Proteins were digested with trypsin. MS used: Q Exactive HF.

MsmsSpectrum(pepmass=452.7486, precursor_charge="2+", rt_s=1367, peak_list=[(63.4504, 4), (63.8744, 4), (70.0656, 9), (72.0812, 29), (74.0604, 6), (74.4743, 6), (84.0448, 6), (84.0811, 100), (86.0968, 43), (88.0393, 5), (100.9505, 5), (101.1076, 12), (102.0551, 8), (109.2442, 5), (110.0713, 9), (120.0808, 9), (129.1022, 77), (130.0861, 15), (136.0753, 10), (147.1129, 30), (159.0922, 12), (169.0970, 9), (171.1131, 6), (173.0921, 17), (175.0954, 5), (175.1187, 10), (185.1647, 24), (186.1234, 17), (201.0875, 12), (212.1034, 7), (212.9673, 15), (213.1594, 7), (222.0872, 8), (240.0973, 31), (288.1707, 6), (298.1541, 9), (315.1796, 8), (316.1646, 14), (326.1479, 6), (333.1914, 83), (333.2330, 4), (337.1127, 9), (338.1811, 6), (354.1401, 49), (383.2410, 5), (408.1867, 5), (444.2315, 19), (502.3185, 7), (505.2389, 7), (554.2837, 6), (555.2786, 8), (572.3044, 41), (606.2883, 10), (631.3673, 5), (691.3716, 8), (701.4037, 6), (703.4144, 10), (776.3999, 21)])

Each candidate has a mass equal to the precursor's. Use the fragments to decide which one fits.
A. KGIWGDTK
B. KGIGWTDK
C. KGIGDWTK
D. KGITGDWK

Select D (KGITGDWK). Match counts for b and y ions: 4 for A, 4 for B, 4 for C and 7 for D.

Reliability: 0.99
Matched peaks: 147.1129 [y1] | 333.1914 [y2] | 505.2389 [y4] | 606.2883 [y5] | 776.3999 [y7] | 186.1234 [b2] | 572.3044 [b6] | 129.1022 [y1-H2O] | 130.0861 [y1-NH3] | 315.1796 [y2-H2O] | 316.1646 [y2-NH3] | 169.0970 [b2-NH3] | 555.2786 [b6-NH3] | 101.1076 [a1] | 444.2315 [prec-NH3^2+] | 74.0604 [imm(T)] | 84.0811 [imm(K-NH3)] | 86.0968 [imm(L/I)] | 88.0393 [imm(D)] | 159.0922 [imm(W)]